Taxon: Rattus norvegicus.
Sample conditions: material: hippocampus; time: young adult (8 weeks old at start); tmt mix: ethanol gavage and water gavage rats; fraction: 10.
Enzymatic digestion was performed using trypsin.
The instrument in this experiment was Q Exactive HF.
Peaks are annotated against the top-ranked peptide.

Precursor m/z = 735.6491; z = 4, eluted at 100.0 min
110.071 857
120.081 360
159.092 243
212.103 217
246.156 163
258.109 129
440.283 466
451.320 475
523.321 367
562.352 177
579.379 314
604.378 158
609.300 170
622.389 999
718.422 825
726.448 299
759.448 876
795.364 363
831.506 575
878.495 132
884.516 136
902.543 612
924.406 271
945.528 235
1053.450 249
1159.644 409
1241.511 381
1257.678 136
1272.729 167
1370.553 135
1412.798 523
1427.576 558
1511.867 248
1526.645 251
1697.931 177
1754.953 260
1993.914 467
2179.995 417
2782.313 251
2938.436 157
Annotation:
451.320 → y1 +K[+304.2071]
579.379 → y2 +Q
726.448 → y3 +F
884.516 → y5 +SA
604.378 → b2 +[+304.2071]-WL
718.422 → b3 +N
831.506 → b4 +L
902.543 → b5 +A
1159.644 → b7 +QE
1272.729 → b8 +L
562.352 → y2-NH3
120.081 → immonium F
159.092 → immonium W
Hits: {"[+304.2071]-WLNLAQELPNITNEDSAFQK[+304.2071]": "confident"}
Chemical formula: C120[13C]14H209N29[15N]4O40 | Calculated monoisotopic mass: 2938.5686 Da | Explained intensity: 33% | Cleavages seen: 10 of 19 | Source protein: Regulator of microtubule dynamics protein 3 (Rmdn3, Q66H15) | Species: Rattus norvegicus | Order not fixed by the main ion series: W1-L2, Q6-E7, P9-D15, S16-A17